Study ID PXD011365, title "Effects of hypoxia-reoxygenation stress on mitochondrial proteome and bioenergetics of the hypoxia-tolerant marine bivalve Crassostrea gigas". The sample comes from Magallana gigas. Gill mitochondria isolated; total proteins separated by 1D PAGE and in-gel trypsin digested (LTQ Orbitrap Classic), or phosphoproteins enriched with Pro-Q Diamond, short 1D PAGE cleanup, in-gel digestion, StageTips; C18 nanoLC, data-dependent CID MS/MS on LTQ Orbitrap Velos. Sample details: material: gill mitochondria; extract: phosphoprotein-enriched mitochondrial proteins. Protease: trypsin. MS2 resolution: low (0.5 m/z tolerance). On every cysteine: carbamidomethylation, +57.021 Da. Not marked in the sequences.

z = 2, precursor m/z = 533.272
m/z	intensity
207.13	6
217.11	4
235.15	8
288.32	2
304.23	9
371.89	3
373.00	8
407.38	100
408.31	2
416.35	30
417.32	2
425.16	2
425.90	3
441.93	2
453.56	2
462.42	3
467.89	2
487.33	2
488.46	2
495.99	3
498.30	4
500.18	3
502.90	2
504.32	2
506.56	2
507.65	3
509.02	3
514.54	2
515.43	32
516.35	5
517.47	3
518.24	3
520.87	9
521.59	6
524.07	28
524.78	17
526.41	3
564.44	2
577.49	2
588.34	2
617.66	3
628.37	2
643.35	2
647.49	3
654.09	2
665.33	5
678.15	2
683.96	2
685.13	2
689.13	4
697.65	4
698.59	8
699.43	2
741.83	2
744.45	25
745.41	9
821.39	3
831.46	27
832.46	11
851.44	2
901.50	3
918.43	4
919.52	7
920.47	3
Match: FSSPCQLVK (confident)
Modified residues: only the fixed ones
Elemental formula: C47H76N12O14S
Cleavages seen: 6 of 8
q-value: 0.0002
Residues whose order the peaks leave open: Q6-V8
Peak identities: 487.33 y4; 647.49 y5; 744.45 y6; 831.46 y7; 416.35 y7++; 918.43 y8; 235.15 b2; 919.52 b8; 407.38 y7-H2O++; 217.11 b2-H2O; 304.23 b3-H2O; 207.13 a2; 524.07 prec-H2O++; 745.41 y6 isotope; 832.46 y7 isotope; 920.47 b8 isotope